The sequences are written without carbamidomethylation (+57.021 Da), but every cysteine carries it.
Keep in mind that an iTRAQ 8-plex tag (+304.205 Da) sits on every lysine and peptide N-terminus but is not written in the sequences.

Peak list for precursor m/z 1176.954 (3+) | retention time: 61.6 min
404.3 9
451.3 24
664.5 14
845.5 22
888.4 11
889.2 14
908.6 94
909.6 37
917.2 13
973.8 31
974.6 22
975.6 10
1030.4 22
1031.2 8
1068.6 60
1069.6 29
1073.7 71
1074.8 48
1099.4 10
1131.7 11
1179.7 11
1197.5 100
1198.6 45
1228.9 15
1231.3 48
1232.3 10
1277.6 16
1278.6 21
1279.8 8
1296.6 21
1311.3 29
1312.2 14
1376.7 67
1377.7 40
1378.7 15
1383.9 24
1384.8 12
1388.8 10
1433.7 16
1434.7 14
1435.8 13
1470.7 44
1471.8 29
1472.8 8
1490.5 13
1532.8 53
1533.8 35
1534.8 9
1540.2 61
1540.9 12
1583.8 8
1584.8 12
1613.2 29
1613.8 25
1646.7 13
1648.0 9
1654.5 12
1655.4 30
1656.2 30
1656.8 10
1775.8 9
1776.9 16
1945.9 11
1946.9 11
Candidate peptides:
#1 VAEQLEVGM[Oxidation]VGVNEGLISSVECPFGGVK | almost certain
Bonds covered: 18 of 27
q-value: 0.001
Protein match: Succinate-semialdehyde dehydrogenase, mitochondrial (Aldh5a1, P51650)
Precursor neutral mass: 3527.840 Da
Stretches of unproven order: A2-L5, E6-V7, G8-M9, N13-E14, P23-F24
Peak labels:
* 404.3 = b1
* 451.3 = y1
* 664.5 = y4
* 845.5 = b5
* 888.4 = b14^2
* 908.6 = y6
* 909.6 = y6 isotope
* 917.2 = b15^2
* 973.8 = b16^2
* 1030.4 = b17^2
* 1068.6 = y7
* 1069.6 = y7 isotope
* 1073.7 = b7 or b18^2
* 1179.7 = y8-18
* 1197.5 = y8
* 1198.6 = y8 isotope
* 1228.9 = y21^2
* 1231.3 = b21^2
* 1277.6 = b9
* 1278.6 = y22^2 or y9-18
* 1296.6 = y9
* 1311.3 = b22^2
* 1376.7 = b10
* 1377.7 = b10 isotope
* 1433.7 = b11
* 1434.7 = b11 isotope
* 1470.7 = y11
* 1471.8 = y11 isotope
* 1490.5 = b26^2
* 1532.8 = b12
* 1533.8 = b12 isotope
* 1540.2 = b27^2
* 1583.8 = y12
* 1775.8 = b14

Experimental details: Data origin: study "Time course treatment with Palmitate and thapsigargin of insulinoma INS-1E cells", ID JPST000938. The origin of the sample is Rattus rattus. Conditions of this sample: material: INS-1E insulinoma cells; strain: INS-1E. enzyme=trypsin. The instrument was LTQ Orbitrap Velos, and the fragmentation method was CID. Expect fragment mass errors of up to 0.5 m/z.